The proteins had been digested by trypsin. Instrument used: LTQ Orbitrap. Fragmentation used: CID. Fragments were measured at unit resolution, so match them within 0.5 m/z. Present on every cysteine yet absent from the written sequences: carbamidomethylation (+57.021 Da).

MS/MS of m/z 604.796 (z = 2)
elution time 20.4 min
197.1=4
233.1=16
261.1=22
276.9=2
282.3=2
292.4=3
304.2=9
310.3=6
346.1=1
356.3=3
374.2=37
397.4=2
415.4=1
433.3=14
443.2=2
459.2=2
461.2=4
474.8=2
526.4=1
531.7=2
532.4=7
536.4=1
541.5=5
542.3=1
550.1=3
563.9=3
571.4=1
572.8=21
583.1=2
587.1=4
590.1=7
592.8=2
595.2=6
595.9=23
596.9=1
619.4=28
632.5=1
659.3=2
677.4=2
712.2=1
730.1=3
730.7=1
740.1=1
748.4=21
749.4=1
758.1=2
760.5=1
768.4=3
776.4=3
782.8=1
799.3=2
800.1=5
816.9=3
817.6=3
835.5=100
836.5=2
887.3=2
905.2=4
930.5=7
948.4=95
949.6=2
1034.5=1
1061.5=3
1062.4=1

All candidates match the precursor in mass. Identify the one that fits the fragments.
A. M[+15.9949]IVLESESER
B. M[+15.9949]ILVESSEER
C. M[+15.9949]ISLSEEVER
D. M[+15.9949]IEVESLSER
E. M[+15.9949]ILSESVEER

Option E. Matched b and y ions by option: 8 for A, 12 for B, 13 for C, 8 for D and 19 for E.

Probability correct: 0.99
Ions assigned: {"y7": 835.5, "y8": 948.4, "b3": 374.2, "y5": 619.4, "p-H2O²⁺": 595.9, "b2": 261.1, "y6": 748.4, "a2": 233.1, "y3": 433.3, "y2": 304.2, "y4": 532.4, "y8-H2O": 930.5, "b5": 590.1, "y5²⁺": 310.3, "b4": 461.2, "b7": 776.4, "y9": 1061.5, "b3-H2O": 356.3, "b6-H2O": 659.3, "y7 iso1": 836.5, "b4-H2O": 443.2, "y8 iso1": 949.6, "y6 iso1": 749.4, "y9 iso1": 1062.4}